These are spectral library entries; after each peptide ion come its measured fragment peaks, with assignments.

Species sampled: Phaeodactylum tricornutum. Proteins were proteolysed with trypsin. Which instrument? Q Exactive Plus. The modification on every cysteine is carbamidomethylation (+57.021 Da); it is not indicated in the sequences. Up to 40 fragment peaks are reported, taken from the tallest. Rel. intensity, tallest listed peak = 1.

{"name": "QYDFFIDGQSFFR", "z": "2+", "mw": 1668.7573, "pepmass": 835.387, "peak_mz": [120.081,129.102,136.075,147.112,175.118,219.112,233.164,235.107,246.123,247.107,263.102,264.133,267.148,274.118,275.101,292.128,295.143,305.159,322.186,389.144,390.127,407.155,469.255,508.217,509.202,536.213,537.196,556.287,655.285,683.278,724.341,741.365,760.362,826.375,856.391,969.477,1116.545,1263.616,1378.640,1541.704], "intensity": [1.00,0.10,0.17,0.05,0.18,0.05,0.05,0.08,0.24,0.32,0.05,0.27,0.06,0.10,0.17,0.08,0.05,0.05,0.05,0.24,0.23,0.12,0.05,0.07,0.13,0.09,0.13,0.10,0.04,0.06,0.05,0.68,0.11,0.10,0.56,0.47,0.35,0.19,0.28,0.04], "label": ["immonium F","","immonium Y","","y1","","","SF internal","","","DF internal","a2","FF-CO internal","b2-H2O","b2-NH3","b2","FF internal","y2-NH3","y2","b3-H2O","b3-NH3","b3","y3","","","b4-H2O","b4-NH3","y4","","b5-H2O","y6-NH3","y6","","parent-H2O++","y7","y8","y9","y10","y11","y12"]}
Est. probability: 99%